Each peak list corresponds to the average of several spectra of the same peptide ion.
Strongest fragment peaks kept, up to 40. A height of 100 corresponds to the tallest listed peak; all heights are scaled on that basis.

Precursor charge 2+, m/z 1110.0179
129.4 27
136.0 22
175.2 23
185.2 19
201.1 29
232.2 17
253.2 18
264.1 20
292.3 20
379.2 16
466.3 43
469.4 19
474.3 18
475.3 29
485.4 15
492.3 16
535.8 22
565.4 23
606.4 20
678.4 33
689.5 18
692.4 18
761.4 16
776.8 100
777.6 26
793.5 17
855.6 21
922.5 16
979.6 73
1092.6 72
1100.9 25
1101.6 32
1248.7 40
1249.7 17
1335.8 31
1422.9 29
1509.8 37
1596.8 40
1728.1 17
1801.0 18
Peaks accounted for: {"175.2": "y1", "232.2": "y2", "379.2": "y3", "466.3": "y4", "565.4": "y5", "678.4": "y6", "793.5": "y7", "922.5": "y8", "979.6": "y9", "1092.6": "y10", "1248.7": "y12", "1335.8": "y13", "1422.9": "y14", "1509.8": "y15", "1596.8": "y16", "1728.1": "y17", "292.3": "b2", "492.3": "b4", "855.6": "y17-H2O++", "474.3": "b4-H2O", "475.3": "b4-NH3", "606.4": "b5-NH3", "692.4": "b6-H2O", "264.1": "a2", "1100.9": "prec-H2O++", "136.0": "imm(Y)", "1249.7": "y12 13C"}
Candidate: QYAEMSSSSGVLGEDIVSFGR
Conf.: secure
PTMs: none
Bonds covered: 17 of 20

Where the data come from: Sample organism: Zea mays. Frag. method: HCD. Fragments were measured at unit resolution, so match them within 0.5 m/z.